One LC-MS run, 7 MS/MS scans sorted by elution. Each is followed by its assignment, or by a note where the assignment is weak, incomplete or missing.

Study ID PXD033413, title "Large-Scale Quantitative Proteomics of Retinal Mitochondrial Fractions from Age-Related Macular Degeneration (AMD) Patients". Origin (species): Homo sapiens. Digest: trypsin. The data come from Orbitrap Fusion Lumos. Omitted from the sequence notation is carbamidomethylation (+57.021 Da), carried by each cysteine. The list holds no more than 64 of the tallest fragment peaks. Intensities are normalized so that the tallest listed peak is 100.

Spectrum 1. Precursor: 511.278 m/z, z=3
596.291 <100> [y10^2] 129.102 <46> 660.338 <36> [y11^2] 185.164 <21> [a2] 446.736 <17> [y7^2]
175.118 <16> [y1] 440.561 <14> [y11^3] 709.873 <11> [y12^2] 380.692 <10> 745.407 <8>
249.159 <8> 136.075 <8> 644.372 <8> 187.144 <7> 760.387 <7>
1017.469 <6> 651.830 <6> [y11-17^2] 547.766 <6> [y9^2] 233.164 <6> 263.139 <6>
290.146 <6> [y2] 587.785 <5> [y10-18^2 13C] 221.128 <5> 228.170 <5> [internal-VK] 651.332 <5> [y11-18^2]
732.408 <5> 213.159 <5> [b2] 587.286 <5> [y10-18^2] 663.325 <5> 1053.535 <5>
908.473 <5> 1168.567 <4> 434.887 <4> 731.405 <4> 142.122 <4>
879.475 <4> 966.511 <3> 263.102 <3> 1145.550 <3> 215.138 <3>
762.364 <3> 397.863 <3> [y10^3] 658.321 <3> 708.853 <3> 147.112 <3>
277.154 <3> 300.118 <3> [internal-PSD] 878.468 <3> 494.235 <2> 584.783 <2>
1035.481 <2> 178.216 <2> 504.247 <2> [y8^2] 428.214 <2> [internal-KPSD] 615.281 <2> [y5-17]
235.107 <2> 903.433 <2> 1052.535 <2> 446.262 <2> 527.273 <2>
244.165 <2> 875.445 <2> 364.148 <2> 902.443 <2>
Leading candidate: IVKPSDIFGREDR [0.99]
Species: Homo sapiens

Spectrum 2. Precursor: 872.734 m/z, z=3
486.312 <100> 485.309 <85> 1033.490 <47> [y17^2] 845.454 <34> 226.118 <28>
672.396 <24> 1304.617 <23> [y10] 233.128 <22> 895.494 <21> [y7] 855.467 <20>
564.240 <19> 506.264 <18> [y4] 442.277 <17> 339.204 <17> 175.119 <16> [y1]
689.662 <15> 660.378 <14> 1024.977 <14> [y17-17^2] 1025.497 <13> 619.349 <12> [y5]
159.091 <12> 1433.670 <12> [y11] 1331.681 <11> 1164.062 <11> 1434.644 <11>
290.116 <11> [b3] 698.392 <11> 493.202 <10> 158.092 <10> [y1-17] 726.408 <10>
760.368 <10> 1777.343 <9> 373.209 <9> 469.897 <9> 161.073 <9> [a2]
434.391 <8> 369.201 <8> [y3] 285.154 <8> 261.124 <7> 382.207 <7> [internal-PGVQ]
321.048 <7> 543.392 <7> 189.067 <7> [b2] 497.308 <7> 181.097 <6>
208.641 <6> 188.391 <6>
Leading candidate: GMTPYPGVQNHEMYDYLLHGHR selected as M+1 [0.90]
Species: Homo sapiens

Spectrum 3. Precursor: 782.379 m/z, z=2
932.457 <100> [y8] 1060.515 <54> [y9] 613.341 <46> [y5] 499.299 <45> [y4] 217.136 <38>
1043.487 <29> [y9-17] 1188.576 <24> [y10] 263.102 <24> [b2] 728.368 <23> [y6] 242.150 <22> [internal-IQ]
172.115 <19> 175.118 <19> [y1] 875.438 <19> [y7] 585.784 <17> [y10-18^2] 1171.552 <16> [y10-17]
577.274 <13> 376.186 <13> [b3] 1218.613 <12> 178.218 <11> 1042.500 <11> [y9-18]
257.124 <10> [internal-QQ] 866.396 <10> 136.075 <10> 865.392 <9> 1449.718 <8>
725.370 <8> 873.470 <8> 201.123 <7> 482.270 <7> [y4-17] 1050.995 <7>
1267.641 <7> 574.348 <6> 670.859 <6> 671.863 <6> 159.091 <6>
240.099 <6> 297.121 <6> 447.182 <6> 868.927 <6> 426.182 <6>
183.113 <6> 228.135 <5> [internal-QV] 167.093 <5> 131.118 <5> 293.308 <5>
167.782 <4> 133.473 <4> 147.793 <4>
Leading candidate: FDIQQGFDNPQVR [0.99]
Species: Homo sapiens

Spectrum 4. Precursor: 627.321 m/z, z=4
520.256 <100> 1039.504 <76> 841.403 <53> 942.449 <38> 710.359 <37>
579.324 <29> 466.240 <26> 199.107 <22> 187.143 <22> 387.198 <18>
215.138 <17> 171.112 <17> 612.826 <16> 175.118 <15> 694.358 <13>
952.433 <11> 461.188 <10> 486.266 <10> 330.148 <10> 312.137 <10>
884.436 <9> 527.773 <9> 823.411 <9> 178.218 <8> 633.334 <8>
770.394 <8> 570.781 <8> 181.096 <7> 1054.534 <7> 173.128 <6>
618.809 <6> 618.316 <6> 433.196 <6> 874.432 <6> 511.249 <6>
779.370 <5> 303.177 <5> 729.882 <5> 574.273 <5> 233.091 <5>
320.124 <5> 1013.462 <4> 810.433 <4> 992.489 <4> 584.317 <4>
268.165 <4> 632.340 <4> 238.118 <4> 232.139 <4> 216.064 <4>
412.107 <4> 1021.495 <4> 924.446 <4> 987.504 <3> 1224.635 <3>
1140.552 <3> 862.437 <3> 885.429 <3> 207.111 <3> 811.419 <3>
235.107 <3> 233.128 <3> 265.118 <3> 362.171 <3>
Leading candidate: no confident match

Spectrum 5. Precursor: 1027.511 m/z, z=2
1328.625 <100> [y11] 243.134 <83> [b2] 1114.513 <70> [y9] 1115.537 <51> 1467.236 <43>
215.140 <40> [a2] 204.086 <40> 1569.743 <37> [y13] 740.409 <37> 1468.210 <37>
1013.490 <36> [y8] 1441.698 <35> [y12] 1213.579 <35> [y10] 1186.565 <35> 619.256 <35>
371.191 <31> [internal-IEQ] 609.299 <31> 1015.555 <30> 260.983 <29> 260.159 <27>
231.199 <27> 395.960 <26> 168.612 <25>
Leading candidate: EIIEQLDVTTSEYEKEK [0.90]
Species: Homo sapiens

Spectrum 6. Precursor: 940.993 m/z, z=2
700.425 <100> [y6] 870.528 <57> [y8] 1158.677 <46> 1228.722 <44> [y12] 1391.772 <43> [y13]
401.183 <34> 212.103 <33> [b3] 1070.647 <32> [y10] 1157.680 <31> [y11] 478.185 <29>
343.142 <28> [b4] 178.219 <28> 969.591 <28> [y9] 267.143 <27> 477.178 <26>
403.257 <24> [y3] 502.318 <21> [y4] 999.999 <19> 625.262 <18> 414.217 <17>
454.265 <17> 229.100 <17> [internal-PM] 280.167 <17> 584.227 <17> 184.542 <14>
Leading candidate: GGPMFYASTVGLPTVLE(+14.02)K [0.85]
Species: Homo sapiens

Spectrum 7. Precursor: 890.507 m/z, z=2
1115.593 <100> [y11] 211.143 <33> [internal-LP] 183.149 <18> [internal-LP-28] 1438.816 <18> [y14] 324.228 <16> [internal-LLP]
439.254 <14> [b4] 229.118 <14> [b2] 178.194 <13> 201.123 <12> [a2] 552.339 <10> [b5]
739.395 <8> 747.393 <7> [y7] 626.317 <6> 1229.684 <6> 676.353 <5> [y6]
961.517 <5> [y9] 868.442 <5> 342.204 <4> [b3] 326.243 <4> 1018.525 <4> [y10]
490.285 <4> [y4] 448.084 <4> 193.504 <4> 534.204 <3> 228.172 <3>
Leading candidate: DLLPLLPGTIAGEIE(+14.02)SK [0.80]; or DLLPLLPGTIAGE(+14.02)IESK [0.05]
Species: Homo sapiens